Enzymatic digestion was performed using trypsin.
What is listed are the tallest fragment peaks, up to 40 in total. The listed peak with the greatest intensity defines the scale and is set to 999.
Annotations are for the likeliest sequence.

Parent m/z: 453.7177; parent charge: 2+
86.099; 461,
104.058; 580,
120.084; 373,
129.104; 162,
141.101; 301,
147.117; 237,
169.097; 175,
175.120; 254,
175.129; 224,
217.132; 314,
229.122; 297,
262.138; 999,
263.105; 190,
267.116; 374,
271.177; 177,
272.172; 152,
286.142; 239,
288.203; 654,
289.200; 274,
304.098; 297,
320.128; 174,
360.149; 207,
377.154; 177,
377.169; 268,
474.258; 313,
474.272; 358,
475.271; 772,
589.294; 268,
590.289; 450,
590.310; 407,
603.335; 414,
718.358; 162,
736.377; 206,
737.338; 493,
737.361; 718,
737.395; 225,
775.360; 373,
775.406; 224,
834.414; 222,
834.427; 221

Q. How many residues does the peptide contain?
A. Peptide length = 8 residues.

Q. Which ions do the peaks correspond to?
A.
y2 +DK 262.138
y3 +D 377.169
y5 +LL 603.335
y6 +D 718.358
b3 +MGD 304.098
imm. L/I 86.099

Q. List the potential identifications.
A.
  MGDLLDDK - high, 98%

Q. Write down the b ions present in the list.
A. b3.

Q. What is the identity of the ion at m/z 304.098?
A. Peak at m/z 304.098, assigned b3: the first 3 residues (MGD), charge 1+.